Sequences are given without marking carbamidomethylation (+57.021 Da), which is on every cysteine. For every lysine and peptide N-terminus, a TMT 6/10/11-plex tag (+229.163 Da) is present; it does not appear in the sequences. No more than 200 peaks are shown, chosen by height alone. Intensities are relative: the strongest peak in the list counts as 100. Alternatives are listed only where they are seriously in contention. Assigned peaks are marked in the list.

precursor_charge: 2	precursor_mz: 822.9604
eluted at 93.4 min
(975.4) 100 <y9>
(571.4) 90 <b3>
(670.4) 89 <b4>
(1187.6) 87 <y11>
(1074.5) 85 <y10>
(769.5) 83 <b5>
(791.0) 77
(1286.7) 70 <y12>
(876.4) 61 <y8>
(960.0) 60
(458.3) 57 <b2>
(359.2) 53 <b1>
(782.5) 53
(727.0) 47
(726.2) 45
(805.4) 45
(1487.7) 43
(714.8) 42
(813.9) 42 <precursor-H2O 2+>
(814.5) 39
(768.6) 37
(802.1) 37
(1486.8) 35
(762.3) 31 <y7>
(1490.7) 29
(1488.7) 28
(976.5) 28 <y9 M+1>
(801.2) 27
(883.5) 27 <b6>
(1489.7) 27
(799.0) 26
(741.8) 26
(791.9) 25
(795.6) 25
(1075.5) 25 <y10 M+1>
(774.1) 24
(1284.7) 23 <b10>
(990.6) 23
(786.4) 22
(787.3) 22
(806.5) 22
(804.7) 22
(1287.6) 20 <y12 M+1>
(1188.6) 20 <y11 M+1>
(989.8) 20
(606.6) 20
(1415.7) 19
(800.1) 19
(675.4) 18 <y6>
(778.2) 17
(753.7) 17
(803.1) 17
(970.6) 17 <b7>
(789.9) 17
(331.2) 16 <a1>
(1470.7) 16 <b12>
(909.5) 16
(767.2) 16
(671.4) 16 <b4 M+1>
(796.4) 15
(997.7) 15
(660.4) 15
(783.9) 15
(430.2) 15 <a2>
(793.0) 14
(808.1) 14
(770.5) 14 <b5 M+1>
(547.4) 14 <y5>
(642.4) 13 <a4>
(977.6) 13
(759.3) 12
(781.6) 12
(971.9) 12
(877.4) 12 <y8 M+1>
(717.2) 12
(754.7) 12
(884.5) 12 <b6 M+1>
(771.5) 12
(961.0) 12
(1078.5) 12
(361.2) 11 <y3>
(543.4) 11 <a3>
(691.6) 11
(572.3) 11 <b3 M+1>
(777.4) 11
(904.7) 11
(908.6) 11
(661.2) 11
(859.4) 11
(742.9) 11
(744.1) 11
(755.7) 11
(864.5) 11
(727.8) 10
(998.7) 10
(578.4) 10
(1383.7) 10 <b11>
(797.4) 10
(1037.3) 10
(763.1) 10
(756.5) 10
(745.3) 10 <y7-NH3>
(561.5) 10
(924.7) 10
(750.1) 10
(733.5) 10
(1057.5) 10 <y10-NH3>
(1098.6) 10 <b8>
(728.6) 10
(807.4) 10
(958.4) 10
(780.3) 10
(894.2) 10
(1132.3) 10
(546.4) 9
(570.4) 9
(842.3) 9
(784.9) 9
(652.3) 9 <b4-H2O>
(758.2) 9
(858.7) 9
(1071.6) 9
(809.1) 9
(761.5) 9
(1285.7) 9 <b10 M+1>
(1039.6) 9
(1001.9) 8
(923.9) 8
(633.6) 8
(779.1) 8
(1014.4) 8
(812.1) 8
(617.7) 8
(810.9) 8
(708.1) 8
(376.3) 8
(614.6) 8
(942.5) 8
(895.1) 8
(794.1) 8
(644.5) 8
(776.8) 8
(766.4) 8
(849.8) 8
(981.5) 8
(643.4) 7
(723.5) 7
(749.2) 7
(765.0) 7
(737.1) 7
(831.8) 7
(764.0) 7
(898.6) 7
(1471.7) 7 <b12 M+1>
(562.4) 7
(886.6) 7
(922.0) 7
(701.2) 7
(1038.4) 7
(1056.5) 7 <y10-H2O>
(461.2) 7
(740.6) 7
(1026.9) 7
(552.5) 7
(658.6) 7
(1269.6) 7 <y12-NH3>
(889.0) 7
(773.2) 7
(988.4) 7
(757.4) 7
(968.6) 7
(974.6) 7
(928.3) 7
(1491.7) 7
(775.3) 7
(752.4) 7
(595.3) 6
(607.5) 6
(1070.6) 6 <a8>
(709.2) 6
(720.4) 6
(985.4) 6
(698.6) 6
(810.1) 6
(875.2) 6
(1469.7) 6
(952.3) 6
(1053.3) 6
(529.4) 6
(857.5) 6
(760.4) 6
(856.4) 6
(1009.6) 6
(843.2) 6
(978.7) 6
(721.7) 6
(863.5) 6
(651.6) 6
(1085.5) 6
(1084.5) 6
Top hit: EVLVVNSQGEVSR [secure]
Monoisotopic mass: 1643.9045 Da
Error: +1.0 ppm
Matched intensity: 37%
Bonds covered: 11 of 12
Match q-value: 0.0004
Protein match: Bromodomain PHD finger transcription factor (Bptf, A2A654)
Position in protein: 823-835
Order taken from the database: G9-E10

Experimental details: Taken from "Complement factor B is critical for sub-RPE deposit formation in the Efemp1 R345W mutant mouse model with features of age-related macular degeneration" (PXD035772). Sample origin: Mus musculus. Enzyme used for proteolysis: trypsin. These are CID spectra acquired on Orbitrap Fusion Lumos. Fragment m/z values are accurate only to about 0.5.